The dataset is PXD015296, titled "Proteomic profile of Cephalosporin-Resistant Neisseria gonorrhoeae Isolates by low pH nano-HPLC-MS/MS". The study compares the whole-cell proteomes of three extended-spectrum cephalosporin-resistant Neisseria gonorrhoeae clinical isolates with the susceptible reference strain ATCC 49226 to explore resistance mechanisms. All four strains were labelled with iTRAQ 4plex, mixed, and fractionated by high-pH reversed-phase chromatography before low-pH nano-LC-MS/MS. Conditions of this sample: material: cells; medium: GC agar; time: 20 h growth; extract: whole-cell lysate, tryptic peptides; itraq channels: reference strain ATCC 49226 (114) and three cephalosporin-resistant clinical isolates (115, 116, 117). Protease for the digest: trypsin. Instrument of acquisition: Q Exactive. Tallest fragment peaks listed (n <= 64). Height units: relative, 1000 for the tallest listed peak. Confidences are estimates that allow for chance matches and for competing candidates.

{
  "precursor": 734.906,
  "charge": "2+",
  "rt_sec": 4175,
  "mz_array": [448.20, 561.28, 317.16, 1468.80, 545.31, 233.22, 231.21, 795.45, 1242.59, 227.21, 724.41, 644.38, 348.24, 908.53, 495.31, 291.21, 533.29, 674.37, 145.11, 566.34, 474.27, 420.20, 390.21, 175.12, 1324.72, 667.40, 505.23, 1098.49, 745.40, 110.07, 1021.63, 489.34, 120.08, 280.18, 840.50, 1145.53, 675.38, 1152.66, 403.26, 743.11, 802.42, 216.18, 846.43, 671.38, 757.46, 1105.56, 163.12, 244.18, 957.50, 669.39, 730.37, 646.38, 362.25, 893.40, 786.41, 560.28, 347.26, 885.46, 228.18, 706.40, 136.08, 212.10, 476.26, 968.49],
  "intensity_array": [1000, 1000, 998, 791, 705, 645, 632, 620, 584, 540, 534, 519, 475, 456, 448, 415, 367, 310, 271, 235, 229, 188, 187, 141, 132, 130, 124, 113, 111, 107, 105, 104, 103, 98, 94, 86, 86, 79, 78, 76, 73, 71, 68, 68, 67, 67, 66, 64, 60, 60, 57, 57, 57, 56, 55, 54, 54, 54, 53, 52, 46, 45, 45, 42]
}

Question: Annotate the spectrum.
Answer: {"y1": 291.21, "y2": 348.24, "y3": 495.31, "y4": 566.34, "y6": 724.41, "y7": 795.45, "y8": 908.53, "y10": 1152.66, "b2": 317.16, "b3": 448.20, "b4": 561.28, "b5": 674.37, "b6": 745.40, "b7": 802.42, "y6-H2O": 706.40, "b8-H2O": 885.46, "a3": 420.20, "a4": 533.29, "prec": 1468.80, "immonium F": 120.08, "intact tag": 145.11}

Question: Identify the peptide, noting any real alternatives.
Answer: (+144.10)-GDMLLAGTAFGK(+144.10)
Conf.: 99%

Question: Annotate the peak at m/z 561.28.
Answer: Peak m/z 561.28 -> b4: the first 4 residues (GDML), charge 1+.

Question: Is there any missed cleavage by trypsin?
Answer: Missed sites: 0.